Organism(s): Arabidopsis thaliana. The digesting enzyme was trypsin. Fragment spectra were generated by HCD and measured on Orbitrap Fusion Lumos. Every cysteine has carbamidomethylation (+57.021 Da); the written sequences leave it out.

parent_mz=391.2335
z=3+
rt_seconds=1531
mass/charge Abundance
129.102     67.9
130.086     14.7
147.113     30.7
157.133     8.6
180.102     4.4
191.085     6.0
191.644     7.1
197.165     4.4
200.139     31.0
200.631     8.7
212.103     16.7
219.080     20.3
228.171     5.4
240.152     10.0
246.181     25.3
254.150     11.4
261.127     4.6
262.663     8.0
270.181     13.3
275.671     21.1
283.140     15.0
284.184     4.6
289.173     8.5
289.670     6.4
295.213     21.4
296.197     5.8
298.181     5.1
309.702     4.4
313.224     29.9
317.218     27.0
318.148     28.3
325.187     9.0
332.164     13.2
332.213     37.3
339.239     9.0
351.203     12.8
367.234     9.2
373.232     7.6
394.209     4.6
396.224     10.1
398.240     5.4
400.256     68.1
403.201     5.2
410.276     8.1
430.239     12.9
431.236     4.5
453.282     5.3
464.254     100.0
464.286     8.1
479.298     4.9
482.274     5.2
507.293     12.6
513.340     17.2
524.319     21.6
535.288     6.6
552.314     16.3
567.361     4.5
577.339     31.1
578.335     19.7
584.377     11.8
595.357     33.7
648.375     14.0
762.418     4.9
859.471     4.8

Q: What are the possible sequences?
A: AKLPNAIM[+15.9949]AVK
Certainty: secure

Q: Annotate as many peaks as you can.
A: [(129.102, "y1-H2O"), (130.086, "y1-NH3"), (147.113, "y1"), (191.085, "int(M[+15.9949]A-CO)"), (200.139, "b2"), (212.103, "int(PN)"), (219.080, "int(M[+15.9949]A)"), (228.171, "y2-H2O"), (246.181, "y2"), (254.150, "b5-NH3++"), (261.127, "int(IM[+15.9949])"), (262.663, "b5++"), (283.140, "int(PNA)"), (289.173, "y5++"), (289.670, "b6-NH3++"), (295.213, "b3-H2O"), (296.197, "b3-NH3"), (298.181, "b6++"), (313.224, "b3"), (317.218, "y3"), (318.148, "int(M[+15.9949]AV)"), (325.187, "int(LPN)"), (332.164, "int(AIM[+15.9949])"), (339.239, "int(KLP)"), (396.224, "int(LPNA)"), (398.240, "y8-CH4SO++"), (400.256, "y4-CH4SO"), (403.201, "int(AIM[+15.9949]A)"), (410.276, "b4"), (430.239, "y8++"), (431.236, "int(IM[+15.9949]AV)"), (453.282, "int(KLPN)"), (464.254, "y4"), (507.293, "b5-NH3"), (513.340, "y5-CH4SO"), (524.319, "b5"), (567.361, "a6"), (577.339, "y5"), (578.335, "b6-NH3"), (584.377, "y6-CH4SO"), (595.357, "b6"), (648.375, "y6"), (762.418, "y7"), (859.471, "y8")]

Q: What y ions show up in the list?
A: y1, y2, y3, y4, y5, y6, y7 and y8.

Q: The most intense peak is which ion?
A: m/z 464.254 is identified as y4, representing the last 4 residues (MAVK), charge 1+.

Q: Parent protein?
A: MDIS1-interacting receptor like kinase 2 (MIK2, Q8VZG8), residues 792 to 802 (other genes whose proteins hold it: 4).

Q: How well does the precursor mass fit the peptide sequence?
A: The deviation from the calculated m/z of 391.2338 is -0.7 ppm.